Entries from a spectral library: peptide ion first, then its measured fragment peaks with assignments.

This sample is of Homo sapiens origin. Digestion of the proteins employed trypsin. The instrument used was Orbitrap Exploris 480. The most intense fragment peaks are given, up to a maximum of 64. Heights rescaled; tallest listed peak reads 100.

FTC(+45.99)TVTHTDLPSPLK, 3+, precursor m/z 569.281
102.055	3
110.071	7 = immonium H
114.127	4
120.080	100 = immonium F
130.086	7 = y1-NH3
136.075	2
147.113	12 = y1
159.091	3
176.106	35
186.092	3
203.117	3
211.143	3 = int LP
221.128	35 = a2
231.112	7 = b2-H2O
239.114	4 = int TH
249.123	12 = b2
251.048	5
357.249	14 = y3
495.272	7 = y9-H2O++
504.279	13 = y9++
541.327	14
554.805	10 = y10++
604.341	7 = y11++
720.355	8 = y13-H2O++
729.359	38 = y13++
779.885	22 = y14++
870.494	22 = y8
1007.553	22 = y9
1108.600	19 = y10
ID confidence: almost certain